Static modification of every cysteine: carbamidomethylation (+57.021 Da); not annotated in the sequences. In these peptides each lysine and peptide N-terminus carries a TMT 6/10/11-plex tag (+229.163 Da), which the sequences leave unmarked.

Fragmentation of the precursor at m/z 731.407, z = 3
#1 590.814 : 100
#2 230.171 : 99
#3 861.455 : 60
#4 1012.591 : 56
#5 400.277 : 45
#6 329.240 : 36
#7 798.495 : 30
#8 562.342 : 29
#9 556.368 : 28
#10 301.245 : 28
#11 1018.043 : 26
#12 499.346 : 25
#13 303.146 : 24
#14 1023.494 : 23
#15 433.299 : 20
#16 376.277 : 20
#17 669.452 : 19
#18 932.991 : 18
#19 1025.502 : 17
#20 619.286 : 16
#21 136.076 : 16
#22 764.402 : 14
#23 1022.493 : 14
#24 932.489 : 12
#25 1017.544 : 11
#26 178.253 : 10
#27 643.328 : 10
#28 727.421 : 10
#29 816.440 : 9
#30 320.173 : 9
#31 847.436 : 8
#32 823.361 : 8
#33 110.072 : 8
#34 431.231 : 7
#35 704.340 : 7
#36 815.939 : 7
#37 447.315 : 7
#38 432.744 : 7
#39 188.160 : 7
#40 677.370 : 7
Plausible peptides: {"VAVGLEVDYRPSDEGK": "99%"}
Modified residues: only the fixed ones | Calculated mass: 2191.1890 Da | Backbone bonds with an ion: 13 of 15 | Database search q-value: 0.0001 | From protein: Histidinol-phosphatase (Dhaf_4086, B8FT79) | Protein positions: 65-80 | Taxon: Desulfitobacterium hafniense | Observed mass: 2191.199 Da | Residues whose order the peaks leave open: V7-D8, Y9-R10
Annotated peaks:
mz,ion
376.277,y1
433.299,y2
562.342,y3
677.370,y4
764.402,y5
861.455,y6
431.231,y6²⁺
590.814,y8²⁺
847.436,y13²⁺
932.489,y15²⁺
329.240,b1
400.277,b2
499.346,b3
556.368,b4
669.452,b5
798.495,b6
1012.591,b8
815.939,b13²⁺
301.245,a1
320.173,int. YR
136.076,imm(Y)
230.171,tag ion
816.440,b13²⁺ isotope
932.991,y15²⁺ isotope

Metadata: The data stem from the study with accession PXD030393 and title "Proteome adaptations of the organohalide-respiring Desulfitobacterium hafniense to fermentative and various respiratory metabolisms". The sample was taken from Desulfitobacterium hafniense DCB-2. Cleavage enzyme: trypsin. Acquisition details: instrument Orbitrap Fusion Lumos, fragmentation HCD.